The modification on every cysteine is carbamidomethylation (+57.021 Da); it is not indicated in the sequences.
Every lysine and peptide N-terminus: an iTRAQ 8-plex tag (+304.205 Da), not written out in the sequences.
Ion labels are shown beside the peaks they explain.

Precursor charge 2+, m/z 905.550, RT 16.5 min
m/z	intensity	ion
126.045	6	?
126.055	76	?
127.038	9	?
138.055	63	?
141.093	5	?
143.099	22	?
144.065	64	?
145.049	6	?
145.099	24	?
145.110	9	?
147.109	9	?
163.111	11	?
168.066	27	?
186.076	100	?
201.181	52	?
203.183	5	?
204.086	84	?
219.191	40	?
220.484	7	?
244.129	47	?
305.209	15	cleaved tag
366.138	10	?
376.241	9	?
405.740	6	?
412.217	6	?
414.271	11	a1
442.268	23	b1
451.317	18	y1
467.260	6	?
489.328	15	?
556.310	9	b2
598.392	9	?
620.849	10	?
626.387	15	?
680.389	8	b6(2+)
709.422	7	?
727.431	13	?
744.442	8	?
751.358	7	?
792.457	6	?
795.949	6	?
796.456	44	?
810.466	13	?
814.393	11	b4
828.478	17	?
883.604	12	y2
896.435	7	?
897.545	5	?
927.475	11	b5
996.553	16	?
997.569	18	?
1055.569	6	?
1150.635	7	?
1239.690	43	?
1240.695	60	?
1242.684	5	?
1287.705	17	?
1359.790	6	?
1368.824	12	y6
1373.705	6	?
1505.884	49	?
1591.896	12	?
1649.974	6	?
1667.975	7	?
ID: HNEEIKK (fairly confident)
PTMs: only the fixed ones; Matched intensity: 10%; Bonds covered: 5 of 6; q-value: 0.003; From protein: NUCB1-like N-terminal domain-containing protein (C7M84_011157, A0A423T225); Taxon: Penaeus vannamei; Measured neutral mass: 1809.085 Da

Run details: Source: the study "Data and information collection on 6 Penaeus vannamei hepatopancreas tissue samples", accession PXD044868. The sample analysed here came from Penaeus vannamei. Conditions of this sample: material: hepatopancreas; treatment: white spot syndrome virus infection; time: 12 h post infection. enzyme=trypsin. Source instrument: Q Exactive HF.